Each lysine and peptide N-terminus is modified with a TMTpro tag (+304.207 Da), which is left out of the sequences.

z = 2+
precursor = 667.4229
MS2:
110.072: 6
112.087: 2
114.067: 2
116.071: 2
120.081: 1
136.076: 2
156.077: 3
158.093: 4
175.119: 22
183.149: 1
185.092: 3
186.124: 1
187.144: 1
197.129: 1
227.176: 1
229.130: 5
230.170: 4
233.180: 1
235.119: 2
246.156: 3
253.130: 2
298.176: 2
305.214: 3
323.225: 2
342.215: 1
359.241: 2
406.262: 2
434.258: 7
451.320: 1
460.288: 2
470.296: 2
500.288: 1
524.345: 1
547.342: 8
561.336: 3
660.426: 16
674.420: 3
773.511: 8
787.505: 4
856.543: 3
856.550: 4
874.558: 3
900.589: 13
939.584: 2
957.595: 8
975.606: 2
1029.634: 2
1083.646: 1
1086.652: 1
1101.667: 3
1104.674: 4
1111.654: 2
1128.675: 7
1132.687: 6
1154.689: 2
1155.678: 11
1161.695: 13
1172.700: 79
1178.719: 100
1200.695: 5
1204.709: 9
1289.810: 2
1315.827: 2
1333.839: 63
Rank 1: ELLLTTIAR (firm)
Calculated monoisotopic mass: 1332.8301 Da | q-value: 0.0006 | Observed mass: 1332.831 Da | Termini: one end was not made by the enzyme
Assignments:
m/z 112.087: immonium R-NH3
m/z 158.093: y1-NH3
m/z 175.119: y1
m/z 229.130: y2-NH3
m/z 246.156: y2
m/z 305.214: tag ion
m/z 342.215: y3-NH3
m/z 359.241: y3
m/z 406.262: a1
m/z 434.258: b1
m/z 460.288: y4
m/z 547.342: b2
m/z 561.336: y5
m/z 660.426: b3
m/z 674.420: y6
m/z 773.511: b4
m/z 787.505: y7
m/z 856.543: b5-H2O
m/z 874.558: b5
m/z 900.589: y8
m/z 957.595: b6-H2O
m/z 975.606: b6
m/z 1333.839: precursor

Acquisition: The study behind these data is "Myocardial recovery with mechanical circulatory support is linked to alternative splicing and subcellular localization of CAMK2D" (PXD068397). The sample was prepared from Homo sapiens. Heart tissue reduced/alkylated (TCEP, chloroacetamide), SP3 Lys-C/trypsin digestion, TiO2 then Fe-NTA phosphopeptide enrichment, TMTpro labelling, high-pH reversed-phase fractionation into 12 fractions, nanoLC C18 on Q Exactive HF-X, DDA top15 HCD. Digestion was done with trypsin. Run on Q Exactive HF-X. Where isotope peaks gave a fragment's charge, it was converted to its singly charged m/z.